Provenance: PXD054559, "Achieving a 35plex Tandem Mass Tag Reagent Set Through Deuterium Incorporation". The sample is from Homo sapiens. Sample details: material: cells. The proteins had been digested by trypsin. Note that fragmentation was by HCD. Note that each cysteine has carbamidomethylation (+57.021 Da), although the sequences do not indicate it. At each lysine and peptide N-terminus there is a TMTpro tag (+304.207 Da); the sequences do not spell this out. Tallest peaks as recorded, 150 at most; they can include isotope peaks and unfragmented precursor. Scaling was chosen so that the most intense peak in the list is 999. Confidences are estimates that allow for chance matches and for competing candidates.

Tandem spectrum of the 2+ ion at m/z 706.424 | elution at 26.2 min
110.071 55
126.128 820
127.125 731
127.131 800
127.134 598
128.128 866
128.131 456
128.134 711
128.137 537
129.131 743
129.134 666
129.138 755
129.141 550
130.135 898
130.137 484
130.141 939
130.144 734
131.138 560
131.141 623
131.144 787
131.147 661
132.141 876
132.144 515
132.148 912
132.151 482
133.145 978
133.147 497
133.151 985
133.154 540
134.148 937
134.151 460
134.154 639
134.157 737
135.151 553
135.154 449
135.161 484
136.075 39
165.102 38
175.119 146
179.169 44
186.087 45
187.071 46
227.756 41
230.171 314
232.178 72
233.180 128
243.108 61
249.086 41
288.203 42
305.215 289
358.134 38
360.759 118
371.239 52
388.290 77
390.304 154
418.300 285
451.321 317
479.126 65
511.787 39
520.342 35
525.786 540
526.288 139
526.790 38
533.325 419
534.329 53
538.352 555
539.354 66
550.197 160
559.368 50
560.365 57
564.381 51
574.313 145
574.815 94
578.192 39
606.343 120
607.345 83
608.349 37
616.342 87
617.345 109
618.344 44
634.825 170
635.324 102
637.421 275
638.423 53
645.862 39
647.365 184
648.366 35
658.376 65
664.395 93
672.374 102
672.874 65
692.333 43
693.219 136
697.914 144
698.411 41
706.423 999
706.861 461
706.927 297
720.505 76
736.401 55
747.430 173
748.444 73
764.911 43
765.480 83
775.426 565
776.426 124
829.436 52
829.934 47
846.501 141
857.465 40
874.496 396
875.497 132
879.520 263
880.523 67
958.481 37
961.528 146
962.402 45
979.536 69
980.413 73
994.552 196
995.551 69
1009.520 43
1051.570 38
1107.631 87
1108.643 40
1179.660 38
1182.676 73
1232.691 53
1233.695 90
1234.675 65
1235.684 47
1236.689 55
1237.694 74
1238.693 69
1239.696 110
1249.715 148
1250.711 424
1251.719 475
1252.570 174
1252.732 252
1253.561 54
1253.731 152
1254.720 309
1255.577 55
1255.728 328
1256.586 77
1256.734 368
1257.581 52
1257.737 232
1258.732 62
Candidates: {"LDNQVSK": "near certain, 99%"}
Modified residues: only the fixed ones
Calculated monoisotopic mass: 1410.8328 Da
Bonds covered: 6 of 6
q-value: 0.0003
Protein: Afadin- and alpha-actinin-binding protein (SSX2IP, Q9Y2D8)
Protein's organism: Homo sapiens
Precursor neutral mass: 1410.833 Da
Ions assigned: 451.321 is y_1; 538.352 is y_2; 637.421 is y_3; 765.480 is y_4; 879.520 is y_5; 994.552 is y_6; 418.300 is b_1; 533.325 is b_2; 647.365 is b_3; 775.426 is b_4; 874.496 is b_5; 961.528 is b_6; 520.342 is y_2-18; 857.465 is b_5-17; 390.304 is a_1; 747.430 is a_4; 846.501 is a_5; 697.914 is prec-17^2; 706.423 is prec^2; 358.134 is int. DNQ; 305.215 is whole tag; 126.128 is reporter ion; 127.125 is reporter ion; 127.131 is reporter ion; 127.134 is reporter ion; 128.128 is reporter ion; 128.131 is reporter ion; 128.134 is reporter ion; 128.137 is reporter ion; 129.131 is reporter ion; 129.134 is reporter ion; 129.138 is reporter ion; 129.141 is reporter ion; 130.135 is reporter ion; 130.137 is reporter ion; 130.141 is reporter ion; 130.144 is reporter ion; 131.138 is reporter ion; 131.141 is reporter ion; 131.144 is reporter ion; 131.147 is reporter ion; 132.141 is reporter ion; 132.144 is reporter ion; 132.148 is reporter ion; 132.151 is reporter ion; 133.145 is reporter ion; 133.147 is reporter ion; 133.151 is reporter ion; 133.154 is reporter ion; 134.148 is reporter ion; 134.151 is reporter ion; 134.154 is reporter ion; 134.157 is reporter ion; 135.151 is reporter ion; 135.154 is reporter ion; 135.161 is reporter ion; 534.329 is b_2 iso1; 539.354 is y_2 iso1; 638.423 is y_3 iso1; 648.366 is b_3 iso1; 698.411 is prec-17^2 iso1; 706.927 is prec^2 iso1; 776.426 is b_4 iso1; 875.497 is b_5 iso1; 880.523 is y_5 iso1; 995.551 is y_6 iso1